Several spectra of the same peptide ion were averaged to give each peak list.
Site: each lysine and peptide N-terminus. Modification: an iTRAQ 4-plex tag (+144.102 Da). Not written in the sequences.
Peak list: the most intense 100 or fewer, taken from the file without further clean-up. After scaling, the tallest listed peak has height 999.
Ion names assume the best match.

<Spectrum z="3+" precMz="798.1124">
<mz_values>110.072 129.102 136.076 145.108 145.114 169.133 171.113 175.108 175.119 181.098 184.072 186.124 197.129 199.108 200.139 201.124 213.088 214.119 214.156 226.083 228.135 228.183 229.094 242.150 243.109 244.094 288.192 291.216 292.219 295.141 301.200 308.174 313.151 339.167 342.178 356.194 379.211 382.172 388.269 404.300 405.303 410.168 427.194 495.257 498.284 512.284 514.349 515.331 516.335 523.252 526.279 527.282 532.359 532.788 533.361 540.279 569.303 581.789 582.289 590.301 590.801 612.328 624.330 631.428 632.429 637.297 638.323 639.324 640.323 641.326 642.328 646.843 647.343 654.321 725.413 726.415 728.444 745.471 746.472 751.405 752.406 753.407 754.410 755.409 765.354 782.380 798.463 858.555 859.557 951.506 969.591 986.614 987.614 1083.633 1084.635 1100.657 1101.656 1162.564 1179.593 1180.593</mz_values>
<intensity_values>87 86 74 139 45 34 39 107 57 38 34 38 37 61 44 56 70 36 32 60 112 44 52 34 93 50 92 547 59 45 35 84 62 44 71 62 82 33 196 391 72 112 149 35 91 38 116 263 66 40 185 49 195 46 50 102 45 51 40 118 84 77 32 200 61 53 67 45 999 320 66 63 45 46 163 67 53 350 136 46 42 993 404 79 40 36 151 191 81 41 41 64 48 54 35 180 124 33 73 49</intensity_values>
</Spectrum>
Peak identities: 136.076 imm(Y), 145.108 whole tag, 171.113 int(PT-CO), 181.098 int(PT-H2O), 186.124 int(NV-CO), 199.108 int(PT), 200.139 int(NL-CO), 214.119 int(NV), 214.156 int(QL-CO), 228.135 int(NL), 229.094 int(NN), 242.150 int(QL), 243.109 int(NQ), 291.216 y1, 292.219 y1 M+1, 295.141 int(PTN-H2O), 308.174 b1, 313.151 int(PTN), 342.178 int(NNI), 356.194 int(INQ), 379.211 b2, 404.300 y2, 405.303 y2 M+1, 427.194 int(PTNN), 498.284 a3, 514.349 y3-H2O, 515.331 y3-NH3, 516.335 y3-NH3 M+1, 526.279 b3, 527.282 b3 M+1, 532.359 y3, 533.361 y3 M+1, 540.279 int(PTNNI), 612.328 a4, 631.428 y4, 632.429 y4 M+1, 640.323 b4, 641.326 b4 M+1, 642.328 b4 M+2, 654.321 int(PTNNIN), 725.413 a5, 726.415 a5 M+1, 728.444 y5-NH3, 745.471 y5, 746.472 y5 M+1, 753.407 b5, 754.410 b5 M+1, 755.409 b5 M+2, 858.555 y6, 859.557 y6 M+1, 951.506 b7, 969.591 y7-NH3, 986.614 y7, 987.614 y7 M+1, 1083.633 y8-NH3, 1084.635 y8-NH3 M+1, 1100.657 y8, 1101.656 y8 M+1, 1162.564 b9-NH3, 1179.593 b9, 1180.593 b9 M+1
Interpretation: YAFNLPTNNINQLNVQIK - 99%
Molecular formula: C103[13C]6H174N28[15N]2O30; Monoisotopic mass: 2391.3154 Da; Matched intensity: 78%; Backbone bonds with an ion: 15 of 17

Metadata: The origin of the sample is Plasmodium falciparum. How were the ions fragmented? By HCD.